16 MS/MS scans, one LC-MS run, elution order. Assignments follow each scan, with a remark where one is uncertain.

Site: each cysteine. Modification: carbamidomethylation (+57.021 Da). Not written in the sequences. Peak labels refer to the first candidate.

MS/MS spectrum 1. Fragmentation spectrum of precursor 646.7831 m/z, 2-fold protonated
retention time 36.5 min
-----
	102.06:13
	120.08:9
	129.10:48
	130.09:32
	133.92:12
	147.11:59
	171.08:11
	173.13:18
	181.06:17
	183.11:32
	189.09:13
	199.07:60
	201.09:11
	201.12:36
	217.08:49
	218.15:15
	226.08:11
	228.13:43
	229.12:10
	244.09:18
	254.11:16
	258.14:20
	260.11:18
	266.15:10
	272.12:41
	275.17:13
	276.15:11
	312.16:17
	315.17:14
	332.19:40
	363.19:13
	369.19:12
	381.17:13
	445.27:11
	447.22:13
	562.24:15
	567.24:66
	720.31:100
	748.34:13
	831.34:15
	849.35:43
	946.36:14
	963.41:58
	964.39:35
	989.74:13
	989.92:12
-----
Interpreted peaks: 102.06 a1; 129.10 y1-H2O; 130.09 y1-NH3; 147.11 y1; 189.09 a2; 199.07 b2-H2O; 201.12 y2-NH3; 217.08 b2; 218.15 y2; 226.08 internal NE-H2O; 228.13 internal LN; 244.09 internal NE; 312.16 b3-H2O; 315.17 y3-NH3; 332.19 y3; 447.22 y4; 562.24 y5; 720.31 y7; 831.34 y8-H2O; 849.35 y8; 946.36 y9-NH3; 963.41 y9
Candidate: ESLNEGTDDNAK
Confidence: high

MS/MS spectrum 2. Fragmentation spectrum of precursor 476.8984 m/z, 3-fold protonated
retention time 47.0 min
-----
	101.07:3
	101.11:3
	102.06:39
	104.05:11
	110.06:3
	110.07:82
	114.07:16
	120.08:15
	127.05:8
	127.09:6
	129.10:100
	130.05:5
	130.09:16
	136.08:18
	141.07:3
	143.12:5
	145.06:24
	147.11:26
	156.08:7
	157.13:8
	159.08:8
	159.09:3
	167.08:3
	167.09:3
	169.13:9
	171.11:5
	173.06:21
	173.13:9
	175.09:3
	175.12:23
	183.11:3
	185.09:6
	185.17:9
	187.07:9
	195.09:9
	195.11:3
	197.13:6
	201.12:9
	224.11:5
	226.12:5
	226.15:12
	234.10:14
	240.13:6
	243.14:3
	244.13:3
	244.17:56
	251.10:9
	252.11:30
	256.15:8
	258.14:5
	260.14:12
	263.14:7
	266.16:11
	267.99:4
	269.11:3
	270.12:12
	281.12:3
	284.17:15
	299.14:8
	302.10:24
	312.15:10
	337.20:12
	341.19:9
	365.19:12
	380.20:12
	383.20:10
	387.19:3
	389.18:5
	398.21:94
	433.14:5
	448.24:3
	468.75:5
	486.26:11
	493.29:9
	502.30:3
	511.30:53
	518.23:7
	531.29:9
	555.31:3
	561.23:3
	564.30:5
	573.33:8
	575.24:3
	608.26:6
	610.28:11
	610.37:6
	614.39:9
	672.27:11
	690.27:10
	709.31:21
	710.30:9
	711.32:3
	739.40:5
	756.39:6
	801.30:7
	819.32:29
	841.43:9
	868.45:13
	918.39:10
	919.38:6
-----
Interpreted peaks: 101.11 immonium K; 102.06 immonium E; 104.05 immonium M; 110.07 immonium H; 129.10 y1-H2O; 130.09 y1-NH3; 145.06 a2; 147.11 y1; 173.06 b2; 252.11 internal GGH; 256.15 y5 2+; 266.16 y2-H2O; 284.17 y2; 302.10 b3; 341.19 y3; 365.19 internal IGGH; 380.20 y4-H2O; 387.19 internal KEE; 389.18 internal EMK; 398.21 y4; 433.14 b4; 486.26 internal KEEV; 511.30 y5; 518.23 internal EMKE; 561.23 b5; 564.30 y10 2+; 610.37 y6; 672.27 b6-H2O; 690.27 b6; 739.40 y7; 801.30 b7-H2O; 819.32 b7; 868.45 y8; 918.39 b8
Candidate: DGEMKEEVIGGHK
Confidence: high

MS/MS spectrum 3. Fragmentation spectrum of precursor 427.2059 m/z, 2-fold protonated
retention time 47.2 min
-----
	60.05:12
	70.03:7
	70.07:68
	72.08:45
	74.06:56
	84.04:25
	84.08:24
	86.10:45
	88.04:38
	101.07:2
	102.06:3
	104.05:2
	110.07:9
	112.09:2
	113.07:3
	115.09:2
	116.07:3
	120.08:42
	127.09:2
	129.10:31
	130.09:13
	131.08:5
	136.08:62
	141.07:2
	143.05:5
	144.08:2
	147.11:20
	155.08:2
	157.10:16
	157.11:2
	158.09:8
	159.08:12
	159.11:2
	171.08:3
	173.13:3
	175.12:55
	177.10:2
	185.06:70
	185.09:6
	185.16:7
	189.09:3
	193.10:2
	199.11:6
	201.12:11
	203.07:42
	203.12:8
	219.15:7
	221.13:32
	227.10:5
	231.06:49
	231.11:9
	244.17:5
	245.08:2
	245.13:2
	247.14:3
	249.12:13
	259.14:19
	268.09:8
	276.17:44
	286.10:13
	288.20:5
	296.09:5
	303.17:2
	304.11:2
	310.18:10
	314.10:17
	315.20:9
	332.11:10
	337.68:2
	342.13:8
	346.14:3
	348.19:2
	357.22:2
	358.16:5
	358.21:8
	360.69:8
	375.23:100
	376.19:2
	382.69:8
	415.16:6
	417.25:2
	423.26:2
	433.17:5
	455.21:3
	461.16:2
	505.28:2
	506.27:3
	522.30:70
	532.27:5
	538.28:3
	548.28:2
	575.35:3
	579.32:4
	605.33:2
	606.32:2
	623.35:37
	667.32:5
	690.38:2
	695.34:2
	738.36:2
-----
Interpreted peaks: 72.08 immonium V; 74.06 immonium T; 88.04 a1; 112.09 immonium R-NH3; 120.08 immonium F; 157.11 y1-H2O; 158.09 y1-NH3; 173.13 internal VT-CO; 175.12 y1; 201.12 internal VT; 203.07 a2; 219.15 internal FV-CO; 221.13 internal TF-CO; 231.06 b2; 247.14 internal FV; 249.12 internal TF; 259.14 y2-NH3; 276.17 y2; 303.17 y5-H2O 2+; 304.11 a3; 314.10 b3-H2O; 332.11 b3; 348.19 internal TFV; 357.22 y3-H2O; 358.21 y3-NH3; 360.69 y6-H2O 2+; 375.23 y3; 461.16 b4-H2O; 505.28 y4-NH3; 522.30 y4; 623.35 y5
Candidate: DDTFVTR
Confidence: high

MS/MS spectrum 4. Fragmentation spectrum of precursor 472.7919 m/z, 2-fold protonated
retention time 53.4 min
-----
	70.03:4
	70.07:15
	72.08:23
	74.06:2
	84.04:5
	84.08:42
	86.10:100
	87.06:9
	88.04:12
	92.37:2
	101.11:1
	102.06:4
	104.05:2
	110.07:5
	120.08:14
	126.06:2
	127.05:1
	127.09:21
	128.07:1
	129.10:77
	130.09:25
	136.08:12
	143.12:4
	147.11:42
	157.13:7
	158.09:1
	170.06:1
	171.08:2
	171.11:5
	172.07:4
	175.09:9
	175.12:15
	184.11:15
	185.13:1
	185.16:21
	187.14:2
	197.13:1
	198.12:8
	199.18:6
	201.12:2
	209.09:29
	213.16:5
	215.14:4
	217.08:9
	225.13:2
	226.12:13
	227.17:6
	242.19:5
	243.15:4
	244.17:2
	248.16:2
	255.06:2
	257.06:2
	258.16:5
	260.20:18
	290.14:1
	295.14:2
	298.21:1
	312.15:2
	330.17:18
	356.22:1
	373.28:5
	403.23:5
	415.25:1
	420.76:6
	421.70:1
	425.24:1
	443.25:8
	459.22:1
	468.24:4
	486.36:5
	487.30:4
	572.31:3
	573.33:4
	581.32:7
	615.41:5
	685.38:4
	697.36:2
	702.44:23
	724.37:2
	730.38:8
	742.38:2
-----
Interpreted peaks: 84.04 immonium E-H2O; 84.08 immonium K-NH3; 86.10 immonium L/I; 87.06 a1; 101.11 immonium K; 102.06 immonium E; 129.10 y1-H2O; 130.09 y1-NH3; 147.11 y1; 225.13 b2-H2O; 226.12 b2-NH3; 242.19 y2-H2O; 243.15 b2; 260.20 y2; 312.15 internal SEL-H2O; 330.17 internal SEL; 373.28 y3; 443.25 internal SELL; 459.22 b4; 486.36 y4; 572.31 b5; 615.41 y5; 685.38 b6; 702.44 y6
Candidate: NKSELLLK
Confidence: high

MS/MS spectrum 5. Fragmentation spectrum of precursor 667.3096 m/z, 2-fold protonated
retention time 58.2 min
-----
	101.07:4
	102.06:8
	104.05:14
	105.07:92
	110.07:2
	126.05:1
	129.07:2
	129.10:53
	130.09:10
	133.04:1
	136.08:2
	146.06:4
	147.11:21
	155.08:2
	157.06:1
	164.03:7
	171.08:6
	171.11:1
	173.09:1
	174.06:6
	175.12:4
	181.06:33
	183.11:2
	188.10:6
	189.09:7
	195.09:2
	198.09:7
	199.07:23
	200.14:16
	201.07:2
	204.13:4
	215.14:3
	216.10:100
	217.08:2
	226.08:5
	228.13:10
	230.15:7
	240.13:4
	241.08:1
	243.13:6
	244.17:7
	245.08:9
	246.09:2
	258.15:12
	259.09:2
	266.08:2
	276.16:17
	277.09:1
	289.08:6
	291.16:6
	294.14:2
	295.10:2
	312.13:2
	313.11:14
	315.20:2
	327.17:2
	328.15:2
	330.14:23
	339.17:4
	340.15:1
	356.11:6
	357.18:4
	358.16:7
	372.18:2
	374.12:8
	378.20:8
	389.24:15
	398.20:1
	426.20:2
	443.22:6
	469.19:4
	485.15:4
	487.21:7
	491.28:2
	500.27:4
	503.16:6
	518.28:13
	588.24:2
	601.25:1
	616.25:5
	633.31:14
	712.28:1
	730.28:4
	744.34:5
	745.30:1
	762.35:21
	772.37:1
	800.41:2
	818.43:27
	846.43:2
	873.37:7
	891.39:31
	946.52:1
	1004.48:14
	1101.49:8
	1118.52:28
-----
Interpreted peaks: 101.07 immonium Q; 102.06 immonium E; 129.10 y1-H2O; 130.09 y1-NH3; 147.11 y1; 188.10 a2; 198.09 b2-H2O; 199.07 b2-NH3; 200.14 internal NL-CO; 215.14 internal LE-CO; 216.10 b2; 217.08 internal ED-CO; 228.13 internal NL; 241.08 internal EE-H2O; 243.13 internal LE; 245.08 internal ED; 258.15 y2-H2O; 259.09 internal EE; 276.16 y2; 312.13 b3-H2O; 313.11 b3-NH3; 330.14 b3; 339.17 internal NLE-H2O; 356.11 internal EED-H2O; 357.18 internal NLE; 372.18 internal LEE; 374.12 internal EED; 389.24 y3; 426.20 b4-NH3; 443.22 b4; 487.21 internal LEED; 500.27 y4-H2O; 503.16 internal EEDE; 518.28 y4; 633.31 y5; 744.34 y6-H2O; 762.35 y6; 891.39 y7; 1004.48 y8; 1101.49 y9-NH3; 1118.52 y9
Candidate: SQNLEEDELEK
Confidence: high

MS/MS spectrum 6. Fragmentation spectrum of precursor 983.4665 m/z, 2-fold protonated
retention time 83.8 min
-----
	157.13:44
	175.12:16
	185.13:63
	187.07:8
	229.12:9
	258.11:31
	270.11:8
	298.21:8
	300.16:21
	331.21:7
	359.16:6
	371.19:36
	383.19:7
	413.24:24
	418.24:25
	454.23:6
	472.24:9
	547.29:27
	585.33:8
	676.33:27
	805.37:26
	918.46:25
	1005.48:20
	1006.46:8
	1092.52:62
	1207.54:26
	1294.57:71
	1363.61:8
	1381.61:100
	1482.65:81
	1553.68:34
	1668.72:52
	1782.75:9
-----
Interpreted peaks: 157.13 a2; 175.12 y1; 185.13 b2; 187.07 internal DA; 229.12 internal ID; 298.21 b3; 300.16 internal IDA; 331.21 y3; 413.24 b4; 418.24 y4; 547.29 y5; 585.33 b6; 676.33 y6; 805.37 y7; 918.46 y8; 1005.48 y9; 1092.52 y10; 1207.54 y11; 1294.57 y12; 1363.61 y13-H2O; 1381.61 y13; 1482.65 y14; 1553.68 y15; 1668.72 y16
Candidate: ALIDATSSDSSLEEESGVR
Confidence: high

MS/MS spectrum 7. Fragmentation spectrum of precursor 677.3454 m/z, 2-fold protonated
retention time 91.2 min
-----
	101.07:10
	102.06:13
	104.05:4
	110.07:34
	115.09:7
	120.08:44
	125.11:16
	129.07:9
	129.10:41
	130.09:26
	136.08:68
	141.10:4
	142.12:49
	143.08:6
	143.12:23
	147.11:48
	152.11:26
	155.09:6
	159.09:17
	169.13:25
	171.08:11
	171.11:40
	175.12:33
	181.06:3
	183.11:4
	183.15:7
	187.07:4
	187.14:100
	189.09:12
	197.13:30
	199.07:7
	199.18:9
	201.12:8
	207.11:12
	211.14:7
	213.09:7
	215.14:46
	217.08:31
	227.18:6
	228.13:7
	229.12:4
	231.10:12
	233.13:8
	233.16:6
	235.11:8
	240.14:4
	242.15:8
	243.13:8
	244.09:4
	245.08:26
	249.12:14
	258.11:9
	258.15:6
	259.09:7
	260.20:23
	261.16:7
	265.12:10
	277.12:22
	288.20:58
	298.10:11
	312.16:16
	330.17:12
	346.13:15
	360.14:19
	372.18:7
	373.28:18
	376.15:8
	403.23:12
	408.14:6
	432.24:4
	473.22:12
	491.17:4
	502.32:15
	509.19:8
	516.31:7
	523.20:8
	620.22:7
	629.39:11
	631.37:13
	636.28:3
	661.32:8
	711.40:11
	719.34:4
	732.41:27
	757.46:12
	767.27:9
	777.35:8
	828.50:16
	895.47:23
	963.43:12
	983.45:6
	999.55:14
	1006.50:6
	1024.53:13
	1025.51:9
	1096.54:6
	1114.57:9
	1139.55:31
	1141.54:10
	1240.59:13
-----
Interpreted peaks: 102.06 immonium E; 129.10 y1-H2O; 130.09 y1-NH3; 136.08 immonium Y; 147.11 y1; 187.14 a2; 197.13 b2-H2O; 215.14 b2; 260.20 y2; 312.16 b3-H2O; 330.17 b3; 346.13 internal TDE; 360.14 internal TEE; 372.18 internal EEL; 373.28 y3; 408.14 internal DEY; 473.22 internal TEEL; 502.32 y4; 509.19 internal TDEY; 523.20 internal EYTE; 631.37 y5; 732.41 y6; 895.47 y7; 1006.50 y8-H2O; 1024.53 y8; 1139.55 y9; 1240.59 y10
Candidate: LTDEYTEELLK
Confidence: high

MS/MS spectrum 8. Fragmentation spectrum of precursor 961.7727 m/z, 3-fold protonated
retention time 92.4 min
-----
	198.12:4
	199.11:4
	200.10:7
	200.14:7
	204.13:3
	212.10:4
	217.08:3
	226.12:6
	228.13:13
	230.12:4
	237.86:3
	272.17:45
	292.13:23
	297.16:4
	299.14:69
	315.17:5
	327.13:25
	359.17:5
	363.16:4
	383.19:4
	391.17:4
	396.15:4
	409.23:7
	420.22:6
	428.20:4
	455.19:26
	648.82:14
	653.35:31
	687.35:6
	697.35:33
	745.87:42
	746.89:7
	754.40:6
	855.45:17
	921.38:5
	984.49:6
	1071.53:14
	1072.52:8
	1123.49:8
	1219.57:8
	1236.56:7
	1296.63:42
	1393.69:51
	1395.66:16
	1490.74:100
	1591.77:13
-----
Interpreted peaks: 198.12 internal PQ-CO; 199.11 internal TP; 200.10 internal QA; 212.10 internal GAT-H2O; 217.08 internal SE; 226.12 internal PQ; 230.12 internal GAT; 272.17 y2; 292.13 internal YQ; 299.14 a2; 327.13 b2; 409.23 y3; 420.22 internal PPPQ; 455.19 b3; 648.82 y11 2+; 653.35 y5; 697.35 y12 2+; 745.87 y13 2+; 754.40 y6; 855.45 y7; 984.49 y8; 1071.53 y9; 1296.63 y11; 1393.69 y12; 1490.74 y13; 1591.77 y14
Candidate: YYQAGSSEMFGATPPPQSETTPFHPR
Confidence: high

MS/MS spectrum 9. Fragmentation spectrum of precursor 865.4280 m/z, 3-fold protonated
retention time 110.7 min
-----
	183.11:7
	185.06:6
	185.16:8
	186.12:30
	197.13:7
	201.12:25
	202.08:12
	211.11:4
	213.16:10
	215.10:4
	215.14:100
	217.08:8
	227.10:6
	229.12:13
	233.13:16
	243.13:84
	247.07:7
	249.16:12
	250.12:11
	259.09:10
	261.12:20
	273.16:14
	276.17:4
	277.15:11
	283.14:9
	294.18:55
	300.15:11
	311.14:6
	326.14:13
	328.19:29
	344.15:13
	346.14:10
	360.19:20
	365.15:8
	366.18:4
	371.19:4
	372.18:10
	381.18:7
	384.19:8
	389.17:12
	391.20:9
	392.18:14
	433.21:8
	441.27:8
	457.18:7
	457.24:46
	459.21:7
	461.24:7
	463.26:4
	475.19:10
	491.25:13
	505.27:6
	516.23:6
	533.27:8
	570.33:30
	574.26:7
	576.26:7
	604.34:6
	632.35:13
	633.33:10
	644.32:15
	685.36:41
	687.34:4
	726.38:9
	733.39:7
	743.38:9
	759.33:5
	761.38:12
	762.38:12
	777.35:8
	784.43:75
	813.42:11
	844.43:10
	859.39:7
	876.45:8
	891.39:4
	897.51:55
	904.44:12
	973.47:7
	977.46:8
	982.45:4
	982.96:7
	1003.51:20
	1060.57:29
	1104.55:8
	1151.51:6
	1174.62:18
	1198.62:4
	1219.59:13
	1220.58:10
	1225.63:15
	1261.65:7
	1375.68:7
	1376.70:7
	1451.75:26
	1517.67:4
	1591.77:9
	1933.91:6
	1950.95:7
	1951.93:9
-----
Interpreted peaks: 183.11 internal VT-H2O; 185.16 internal IV-CO; 186.12 internal GK; 201.12 internal VT; 202.08 internal NS; 213.16 internal IV; 215.10 internal VD; 215.14 a2; 217.08 internal ES; 229.12 internal DL; 233.13 internal PY-CO; 243.13 b2; 259.09 internal EE; 261.12 internal PY; 273.16 internal SGK; 276.17 y2-H2O; 277.15 y2-NH3; 283.14 internal YF-CO; 294.18 y2; 311.14 internal YF; 328.19 internal IVD; 360.19 internal PYV; 365.15 internal SNY; 371.19 b7 2+; 372.18 b3; 392.18 internal DLY; 441.27 internal IVDL; 457.24 y3; 459.21 b4; 461.24 internal PYVT; 491.25 internal YIVD; 516.23 b5; 570.33 y4; 576.26 internal PYVTD; 644.32 b6; 685.36 y5; 759.33 b14-NH3 2+; 784.43 y6; 876.45 a8; 897.51 y7; 904.44 b8; 1003.51 b9; 1060.57 y8; 1104.55 b10; 1174.62 y9; 1219.59 b11; 1261.65 y10; 1375.68 y11; 1517.67 b14-NH3; 1591.77 y13; 1933.91 y16-NH3; 1950.95 y16
Candidate: LEESGKPYVTDNSNYIVDLYFK
Confidence: high

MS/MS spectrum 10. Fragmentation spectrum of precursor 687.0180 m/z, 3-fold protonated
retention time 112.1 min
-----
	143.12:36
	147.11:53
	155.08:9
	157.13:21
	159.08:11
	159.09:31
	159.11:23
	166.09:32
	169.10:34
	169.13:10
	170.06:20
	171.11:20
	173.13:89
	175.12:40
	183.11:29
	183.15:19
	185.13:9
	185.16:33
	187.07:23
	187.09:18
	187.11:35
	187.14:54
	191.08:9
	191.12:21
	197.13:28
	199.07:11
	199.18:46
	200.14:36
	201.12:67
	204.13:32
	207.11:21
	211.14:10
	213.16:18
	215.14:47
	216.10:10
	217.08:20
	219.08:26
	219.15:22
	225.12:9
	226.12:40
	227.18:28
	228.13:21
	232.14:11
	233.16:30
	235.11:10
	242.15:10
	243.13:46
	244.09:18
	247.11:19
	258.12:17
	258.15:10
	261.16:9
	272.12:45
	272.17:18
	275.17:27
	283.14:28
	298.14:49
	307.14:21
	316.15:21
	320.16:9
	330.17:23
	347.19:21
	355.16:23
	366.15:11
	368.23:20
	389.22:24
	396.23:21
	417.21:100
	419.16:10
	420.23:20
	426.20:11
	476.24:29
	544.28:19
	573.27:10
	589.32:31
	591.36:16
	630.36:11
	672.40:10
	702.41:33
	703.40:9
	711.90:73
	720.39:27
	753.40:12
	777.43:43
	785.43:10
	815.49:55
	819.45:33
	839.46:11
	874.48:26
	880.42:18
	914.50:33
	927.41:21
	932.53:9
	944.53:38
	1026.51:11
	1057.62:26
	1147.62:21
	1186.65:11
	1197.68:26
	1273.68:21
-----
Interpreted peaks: 147.11 y1; 187.11 y2-NH3; 204.13 y2; 258.15 y3-NH3; 272.12 b3; 275.17 y3; 355.16 b4-CH4SO; 389.22 y4; 419.16 b4; 426.20 b5-CH4SO; 573.27 b6-CH4SO; 630.36 y6; 711.90 y13 2+; 777.43 y7; 785.43 y14 2+; 1197.68 y11
Candidate: GDVM(+15.99)AFPQGLLHFQINAGK
Confidence: high

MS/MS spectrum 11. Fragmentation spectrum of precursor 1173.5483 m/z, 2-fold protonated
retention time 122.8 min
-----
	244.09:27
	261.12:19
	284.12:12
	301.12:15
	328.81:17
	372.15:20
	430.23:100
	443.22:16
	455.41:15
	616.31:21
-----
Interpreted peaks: 244.09 b3; 284.12 internal PAD; 301.12 internal GDQ; 372.15 b4; 430.23 y4; 616.31 y5
Candidate: AGDQVLYTSSFFGDELWPADK
Confidence: low

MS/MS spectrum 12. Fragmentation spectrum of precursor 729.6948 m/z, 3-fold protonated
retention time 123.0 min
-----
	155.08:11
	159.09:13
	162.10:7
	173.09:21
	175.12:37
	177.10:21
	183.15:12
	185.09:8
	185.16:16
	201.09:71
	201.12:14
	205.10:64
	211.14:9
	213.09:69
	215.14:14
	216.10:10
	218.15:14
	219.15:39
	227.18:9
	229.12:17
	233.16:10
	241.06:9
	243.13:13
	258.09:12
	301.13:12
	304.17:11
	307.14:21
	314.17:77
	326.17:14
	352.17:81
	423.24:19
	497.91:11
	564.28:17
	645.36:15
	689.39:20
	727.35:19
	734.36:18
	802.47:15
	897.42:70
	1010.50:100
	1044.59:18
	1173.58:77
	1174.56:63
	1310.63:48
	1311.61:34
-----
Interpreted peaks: 175.12 y1; 177.10 a2; 185.09 internal PD-CO; 201.12 internal DL-CO; 205.10 b2; 213.09 internal PD; 215.14 internal LT; 216.10 internal TN; 229.12 internal DL; 301.13 internal HY; 304.17 internal GFV; 326.17 internal PDL; 352.17 b3; 734.36 y6; 897.42 y7; 1010.50 y8; 1173.58 y9; 1310.63 y10
Candidate: FGFVPDLTHYLYTNNMVR
Confidence: fairly high
Further peaks fit a co-eluting peptide: AEIVELITQLEAK, charge 2, m/z 728.92; its peaks: 201.09 b2; 218.15 y2; 314.17 b3; 689.39 y6; 802.47 y7; 1044.59 y9

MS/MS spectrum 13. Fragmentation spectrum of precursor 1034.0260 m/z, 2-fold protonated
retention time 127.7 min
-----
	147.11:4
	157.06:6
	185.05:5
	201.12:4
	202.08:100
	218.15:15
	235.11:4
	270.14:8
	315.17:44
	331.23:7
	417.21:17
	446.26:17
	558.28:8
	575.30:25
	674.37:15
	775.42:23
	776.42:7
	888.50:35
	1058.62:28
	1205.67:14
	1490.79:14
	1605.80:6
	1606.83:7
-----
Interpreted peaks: 147.11 y1; 185.05 b2-NH3; 201.12 y2-NH3; 202.08 b2; 218.15 y2; 315.17 b3; 331.23 y3; 446.26 y4; 558.28 y5-NH3; 575.30 y5; 674.37 y6; 775.42 y7; 888.50 y8; 1058.62 y10; 1205.67 y11; 1490.79 y14; 1605.80 y15
Candidate: SNLFDGNNFGILTVEDLAK
Confidence: high

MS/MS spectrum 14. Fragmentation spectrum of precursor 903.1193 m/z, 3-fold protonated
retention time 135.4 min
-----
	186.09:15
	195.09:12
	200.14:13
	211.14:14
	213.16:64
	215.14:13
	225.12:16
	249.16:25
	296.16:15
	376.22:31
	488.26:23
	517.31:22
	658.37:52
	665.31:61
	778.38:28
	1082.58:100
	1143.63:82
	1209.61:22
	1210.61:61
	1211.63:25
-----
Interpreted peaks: 213.16 b2; 376.22 b3; 488.26 y4; 658.37 y6; 1143.63 y11
Candidate: IVYIEDMNEGLESAPAAFVGLFHGK
Confidence: low

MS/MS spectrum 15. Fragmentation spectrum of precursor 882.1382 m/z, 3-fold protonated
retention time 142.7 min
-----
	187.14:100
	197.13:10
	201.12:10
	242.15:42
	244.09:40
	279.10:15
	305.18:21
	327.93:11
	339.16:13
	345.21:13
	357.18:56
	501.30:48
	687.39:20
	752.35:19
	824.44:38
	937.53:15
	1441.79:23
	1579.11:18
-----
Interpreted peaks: 187.14 a2; 197.13 b2-H2O; 201.12 y2-NH3; 242.15 y5-H2O 2+; 244.09 internal QD; 279.10 internal DY; 305.18 y3; 357.18 internal LQD; 501.30 y5; 687.39 y6; 824.44 y7; 937.53 y8; 1441.79 y12
Candidate: TLQDLQLDYLDLYLIHWPVSAK
Confidence: fairly high

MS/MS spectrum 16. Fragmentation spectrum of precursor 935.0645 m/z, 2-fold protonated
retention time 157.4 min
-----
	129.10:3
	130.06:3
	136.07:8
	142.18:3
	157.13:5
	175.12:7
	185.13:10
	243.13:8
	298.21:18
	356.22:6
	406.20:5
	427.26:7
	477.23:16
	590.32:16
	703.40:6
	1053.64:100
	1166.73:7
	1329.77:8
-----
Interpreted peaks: 136.07 immonium Y; 157.13 a2; 175.12 y1; 185.13 b2; 243.13 internal IE; 298.21 b3; 356.22 internal IIE; 703.40 b6; 1053.64 y10; 1166.73 y11; 1329.77 y12
Candidate: LAIIEYIPLLASQLGVR
Confidence: fairly high

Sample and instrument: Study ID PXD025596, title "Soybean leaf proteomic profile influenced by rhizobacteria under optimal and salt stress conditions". The sample derives from Glycine max. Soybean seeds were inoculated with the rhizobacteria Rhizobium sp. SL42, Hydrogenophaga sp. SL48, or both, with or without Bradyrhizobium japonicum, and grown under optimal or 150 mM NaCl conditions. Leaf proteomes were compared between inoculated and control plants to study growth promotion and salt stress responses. The sample: material: leaf; setting: growth chamber, vermiculite; time: 28 days after planting. Enzyme: trypsin. Acquired on Q Exactive HF.